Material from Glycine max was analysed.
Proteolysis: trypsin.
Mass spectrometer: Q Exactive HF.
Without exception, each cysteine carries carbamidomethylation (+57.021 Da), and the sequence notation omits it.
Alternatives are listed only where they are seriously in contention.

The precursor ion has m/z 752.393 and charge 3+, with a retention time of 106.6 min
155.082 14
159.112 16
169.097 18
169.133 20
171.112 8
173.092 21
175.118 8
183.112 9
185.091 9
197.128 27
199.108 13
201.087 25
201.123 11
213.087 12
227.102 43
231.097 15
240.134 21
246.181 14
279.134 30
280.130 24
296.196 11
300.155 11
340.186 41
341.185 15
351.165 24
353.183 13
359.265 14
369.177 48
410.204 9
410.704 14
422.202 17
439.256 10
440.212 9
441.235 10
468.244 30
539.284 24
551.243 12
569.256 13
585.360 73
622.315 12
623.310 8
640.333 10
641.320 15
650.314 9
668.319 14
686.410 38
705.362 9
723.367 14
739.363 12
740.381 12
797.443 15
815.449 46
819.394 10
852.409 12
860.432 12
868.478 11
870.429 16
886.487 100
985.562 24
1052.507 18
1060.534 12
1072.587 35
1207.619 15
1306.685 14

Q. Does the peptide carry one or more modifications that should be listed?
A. The answer is no.

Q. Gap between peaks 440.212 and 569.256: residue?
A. Gap: 129.044 | Match: glutamate (E) | Residue mass: 129.043

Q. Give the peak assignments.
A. int. AP (169.097), int. VA (171.112), a(2)+ (173.092), int. LS-H2O (183.112), int. TP (199.108), b(2)+ (201.087), int. LS (201.123), int. TE-H2O (213.087), int. PE (227.102), int. TE (231.097), int. APA (240.134), y(2)+ (246.181), b(3)-H2O+ (280.130), int. AEV (300.155), int. PEI (340.186), b(4)-H2O+ (351.165), y(3)+ (359.265), b(4)+ (369.177), b(5)-H2O+ (422.202), int. PEIV (439.256), b(5)+ (440.212), int. TPEI (441.235), int. PAAEV (468.244), int. PAAEVA (539.284), b(6)-H2O+ (551.243), b(6)+ (569.256), y(5)+ (585.360), a(7)+ (640.333), b(7)-H2O+ (650.314), b(7)+ (668.319), y(6)+ (686.410), b(8)+ (739.363), y(7)-H2O+ (797.443), y(7)+ (815.449), y(8)-H2O+ (868.478), y(8)+ (886.487), y(9)+ (985.562), y(10)+ (1072.587)

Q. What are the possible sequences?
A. EAPAAEVATTELSVAETPEIVK (99%)